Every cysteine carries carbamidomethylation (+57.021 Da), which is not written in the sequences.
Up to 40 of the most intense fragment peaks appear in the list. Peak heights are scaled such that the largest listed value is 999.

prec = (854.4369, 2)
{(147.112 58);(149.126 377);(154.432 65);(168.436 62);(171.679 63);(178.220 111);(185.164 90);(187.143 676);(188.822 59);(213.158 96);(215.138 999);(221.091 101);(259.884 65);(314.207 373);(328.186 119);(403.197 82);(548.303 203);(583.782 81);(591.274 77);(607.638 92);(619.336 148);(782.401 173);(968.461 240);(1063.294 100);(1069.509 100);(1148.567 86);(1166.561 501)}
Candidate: TLVLDPTN(+0.98)AYASQSVK
Reliability: probable
Not ruled out: none
Mass error: -7.9 ppm
Explained intensity: 74%
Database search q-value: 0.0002
Species: Flavobacterium johnsoniae
Order not shown by the fragments: T1-L2, L4-D5, N8-A9, S12-V15
Ions assigned: 147.112 (y1), 548.303 (y5), 619.336 (y6), 782.401 (y7), 968.461 (y9), 1069.509 (y10), 1166.561 (y11), 583.782 (y11++), 215.138 (b2), 314.207 (b3), 187.143 (a2), 185.164 (LV-CO internal), 213.158 (LV internal), 328.186 (VLD internal)

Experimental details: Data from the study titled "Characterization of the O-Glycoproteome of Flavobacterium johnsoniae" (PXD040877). This sample is of Flavobacterium johnsoniae UW101 origin. The sample: strain: UW101; material: soluble fraction; extract: SDS-PAGE gel bands, trypsin digest. Proteins were cut into peptides with trypsin. Spectrometer: Orbitrap Fusion Lumos.